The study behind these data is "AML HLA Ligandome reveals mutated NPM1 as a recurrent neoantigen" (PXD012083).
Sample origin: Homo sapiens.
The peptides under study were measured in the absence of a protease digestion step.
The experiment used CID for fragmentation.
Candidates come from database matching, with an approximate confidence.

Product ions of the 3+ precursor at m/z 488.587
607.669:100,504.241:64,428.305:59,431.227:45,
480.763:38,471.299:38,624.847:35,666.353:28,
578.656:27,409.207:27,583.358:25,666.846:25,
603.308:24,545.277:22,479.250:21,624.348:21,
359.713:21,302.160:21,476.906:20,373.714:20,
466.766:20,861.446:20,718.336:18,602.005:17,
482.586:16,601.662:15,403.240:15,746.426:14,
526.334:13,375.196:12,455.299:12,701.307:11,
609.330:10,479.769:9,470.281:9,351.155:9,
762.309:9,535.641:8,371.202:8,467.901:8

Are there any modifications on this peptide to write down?
None.

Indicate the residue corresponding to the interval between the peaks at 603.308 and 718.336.
That is a gap of 115.028, so it matches aspartate (D) (residue mass 115.027).

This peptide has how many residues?
14 residues long.

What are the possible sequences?
KALAAAGYDVEKNN, very strong

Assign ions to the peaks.
302.160 → y5++
351.155 → y6-NH3++
373.714 → b8++
375.196 → y3+
431.227 → b9++
455.299 → b5+
480.763 → b10++
482.586 → parent-H2O+++
504.241 → y4+
526.334 → b6+
545.277 → b11++
583.358 → b7+
603.308 → y5+
609.330 → b12++
666.353 → b13++
701.307 → y6-NH3+
718.336 → y6+
746.426 → b8+
861.446 → b9+